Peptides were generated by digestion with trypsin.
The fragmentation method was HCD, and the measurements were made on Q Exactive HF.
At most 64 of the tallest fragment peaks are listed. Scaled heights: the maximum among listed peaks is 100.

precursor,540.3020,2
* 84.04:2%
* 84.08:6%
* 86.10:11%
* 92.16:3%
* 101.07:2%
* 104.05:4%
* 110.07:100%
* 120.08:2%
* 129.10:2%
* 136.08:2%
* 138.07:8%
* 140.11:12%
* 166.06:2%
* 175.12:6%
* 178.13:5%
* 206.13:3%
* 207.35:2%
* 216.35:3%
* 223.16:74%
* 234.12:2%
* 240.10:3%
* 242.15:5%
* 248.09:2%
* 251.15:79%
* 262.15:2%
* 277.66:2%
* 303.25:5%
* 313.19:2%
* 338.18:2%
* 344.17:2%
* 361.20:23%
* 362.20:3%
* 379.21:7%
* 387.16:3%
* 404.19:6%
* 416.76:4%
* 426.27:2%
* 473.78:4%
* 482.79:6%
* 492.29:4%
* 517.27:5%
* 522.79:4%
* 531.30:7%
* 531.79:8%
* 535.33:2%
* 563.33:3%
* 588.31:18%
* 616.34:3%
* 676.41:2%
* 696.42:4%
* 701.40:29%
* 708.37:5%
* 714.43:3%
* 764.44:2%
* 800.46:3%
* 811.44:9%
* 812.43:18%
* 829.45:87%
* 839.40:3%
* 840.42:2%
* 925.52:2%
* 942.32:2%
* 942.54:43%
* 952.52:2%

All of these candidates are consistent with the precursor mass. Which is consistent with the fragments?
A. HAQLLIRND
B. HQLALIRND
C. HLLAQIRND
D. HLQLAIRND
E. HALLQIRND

Which one? D, HLQLAIRND.

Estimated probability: 0.99
Assigned peaks: imm. Q-NH3 (84.04) | imm. L/I (86.10) | imm. Q (101.07) | imm. H (110.07) | a(2) (223.16) | int. LQ (242.15) | y(2) (248.09) | b(2) (251.15) | int. QLA (313.19) | b(3)-H2O (361.20) | b(3) (379.21) | y(3)-NH3 (387.16) | y(3) (404.19) | b(7) 2+ (416.76) | int. LQLA (426.27) | b(8) 2+ (473.78) | b(4) (492.29) | y(4) (517.27) | precursor-H2O 2+ (531.30) | precursor-NH3 2+ (531.79) | a(5) (535.33) | b(5) (563.33) | y(5) (588.31) | b(6) (676.41) | y(6) (701.40) | y(7)-H2O (811.44) | y(7)-NH3 (812.43) | y(7) (829.45) | y(8)-NH3 (925.52) | y(8) (942.54)